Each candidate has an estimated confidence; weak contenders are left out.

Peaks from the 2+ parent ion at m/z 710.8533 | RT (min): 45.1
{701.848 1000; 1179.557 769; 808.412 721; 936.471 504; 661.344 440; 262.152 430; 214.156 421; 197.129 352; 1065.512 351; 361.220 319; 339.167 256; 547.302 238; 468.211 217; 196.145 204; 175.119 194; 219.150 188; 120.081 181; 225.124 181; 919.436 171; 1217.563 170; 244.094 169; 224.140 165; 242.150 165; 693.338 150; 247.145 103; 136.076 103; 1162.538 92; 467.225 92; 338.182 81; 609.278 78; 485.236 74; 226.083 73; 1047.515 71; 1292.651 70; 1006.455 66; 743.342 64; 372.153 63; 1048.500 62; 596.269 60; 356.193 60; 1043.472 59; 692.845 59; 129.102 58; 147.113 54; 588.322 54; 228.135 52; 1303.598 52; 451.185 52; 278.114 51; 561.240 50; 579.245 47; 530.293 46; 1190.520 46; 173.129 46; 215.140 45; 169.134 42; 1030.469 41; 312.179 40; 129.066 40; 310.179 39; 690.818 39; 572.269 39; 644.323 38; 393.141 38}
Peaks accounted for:
- y1, 175.119
- y2, 262.152
- y3, 361.220
- y4, 547.302
- y5, 661.344
- y6, 808.412
- y7, 936.471
- y8, 1065.512
- y9, 1179.557
- y10, 1292.651
- b2, 242.150
- b3, 356.193
- b4, 485.236
- y5-17, 644.323
- y7-17, 919.436
- y9-17, 1162.538
- b2-18, 224.140
- b2-17, 225.124
- b3-18, 338.182
- b3-17, 339.167
- b4-18, 467.225
- b4-17, 468.211
- b5-17, 596.269
- b6-17, 743.342
- a2, 214.156
- precursor-18^2, 701.848
- NE-18 internal, 226.083
- LN internal, 228.135
- NE internal, 244.094
- NEQ internal, 372.153
- imm F, 120.081
Call: QLNEQFNWVSR (confident)
Modifications: none; Molecular formula: C63H93N19O19; Calculated monoisotopic mass: 1419.6895 Da; Mass error: +1.8 ppm; Share of listed intensity explained: 75%; Backbone bonds with an ion: 10 of 10; Source protein: Clusterin (CLU, P10909); Location: 361-371; Species: Homo sapiens; Measured neutral mass: 1419.692 Da; Order taken from the database: none

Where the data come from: In terms of species, the sample is from Homo sapiens. Spectra were acquired by HCD fragmentation.